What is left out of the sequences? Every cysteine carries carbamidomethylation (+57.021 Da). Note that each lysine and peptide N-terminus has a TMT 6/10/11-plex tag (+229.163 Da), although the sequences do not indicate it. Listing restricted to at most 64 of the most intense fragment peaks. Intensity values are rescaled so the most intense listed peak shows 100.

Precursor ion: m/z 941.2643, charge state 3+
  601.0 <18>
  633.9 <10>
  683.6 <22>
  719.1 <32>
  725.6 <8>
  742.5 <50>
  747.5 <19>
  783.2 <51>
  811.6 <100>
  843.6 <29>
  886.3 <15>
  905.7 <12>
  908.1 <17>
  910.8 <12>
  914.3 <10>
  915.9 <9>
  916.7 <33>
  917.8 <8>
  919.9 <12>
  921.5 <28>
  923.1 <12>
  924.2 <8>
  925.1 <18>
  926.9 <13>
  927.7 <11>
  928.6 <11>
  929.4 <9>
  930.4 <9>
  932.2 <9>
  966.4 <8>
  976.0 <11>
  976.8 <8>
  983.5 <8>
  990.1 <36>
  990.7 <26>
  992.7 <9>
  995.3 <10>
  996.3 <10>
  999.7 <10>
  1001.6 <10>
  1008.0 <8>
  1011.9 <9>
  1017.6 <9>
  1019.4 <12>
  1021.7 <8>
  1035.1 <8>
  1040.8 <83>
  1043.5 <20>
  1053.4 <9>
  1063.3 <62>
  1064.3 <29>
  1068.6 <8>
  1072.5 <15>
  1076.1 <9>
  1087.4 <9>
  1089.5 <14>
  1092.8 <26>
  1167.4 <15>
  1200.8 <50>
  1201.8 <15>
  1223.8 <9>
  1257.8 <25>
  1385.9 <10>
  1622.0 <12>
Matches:
1) LKPSVIIGVAGAGPLFTPGVIK, 99%
Formula: C126[13C]12H232N27[15N]3O31
Calculated mass: 2820.7813 Da
Precursor mass error: -3.6 ppm
Share of listed intensity explained: 53%
Cleavages seen: 13 of 21
Protein match: Malic enzyme (Me2, A0A0G2K502)
Protein's organism: Rattus norvegicus
Order taken from the database: L1-V5, I6-G8, P14-L15, G19-V20
Annotation: 742.5 = y5, 843.6 = y6, 1200.8 = y9, 601.0 = y9++, 1257.8 = y10, 1385.9 = y12, 919.9 = y17++, 633.9 = b8++, 683.6 = b9++, 719.1 = b10++, 747.5 = b11++, 783.2 = b12++, 1622.0 = b13, 811.6 = b13++, 916.7 = b15++, 990.1 = b16++, 1040.8 = b17++, 1089.5 = b18++, 1167.4 = b20++, 1223.8 = b21++, 1201.8 = y9 M+1

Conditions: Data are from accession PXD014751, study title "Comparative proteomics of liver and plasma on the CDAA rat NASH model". Sample: Rattus norvegicus. Sample conditions: strain: Han Wistar (RjHan:WI); time: 12 weeks on diet; diet: CDAA and CSAA animals mixed in one TMT plex. The digest was prepared with trypsin. Recorded with CID fragmentation (instrument: Orbitrap Fusion Lumos). Expect fragment mass errors of up to 0.5 m/z.